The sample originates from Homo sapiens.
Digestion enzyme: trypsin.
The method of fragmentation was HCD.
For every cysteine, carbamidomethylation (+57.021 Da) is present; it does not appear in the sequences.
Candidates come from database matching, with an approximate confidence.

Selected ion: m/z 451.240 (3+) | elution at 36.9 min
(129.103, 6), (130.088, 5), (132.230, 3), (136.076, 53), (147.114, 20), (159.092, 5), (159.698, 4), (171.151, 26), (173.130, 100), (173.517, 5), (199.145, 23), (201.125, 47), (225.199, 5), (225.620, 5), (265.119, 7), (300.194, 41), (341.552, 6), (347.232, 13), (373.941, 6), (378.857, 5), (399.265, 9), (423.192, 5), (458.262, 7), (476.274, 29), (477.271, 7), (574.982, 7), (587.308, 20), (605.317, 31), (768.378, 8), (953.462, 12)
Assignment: SIVVANYEESIK, probability 90%
Theoretical neutral mass: 1350.7031 Da
Matched intensity: 87%
Backbone bonds with an ion: 8 of 11
Organism: Homo sapiens
Labelled peaks: 173.130 = a2 | 136.076 = imm. Y | 201.125 = b2 | 300.194 = b3 | 605.317 = y5 | 476.274 = y4 | 171.151 = VV-CO internal | 199.145 = VV internal | 587.308 = y5-H2O | 147.114 = y1 | 347.232 = y3 | 953.462 = y8 | 399.265 = b4 | 768.378 = y6 | 458.262 = y4-H2O | 129.103 = y1-H2O | 130.088 = y1-NH3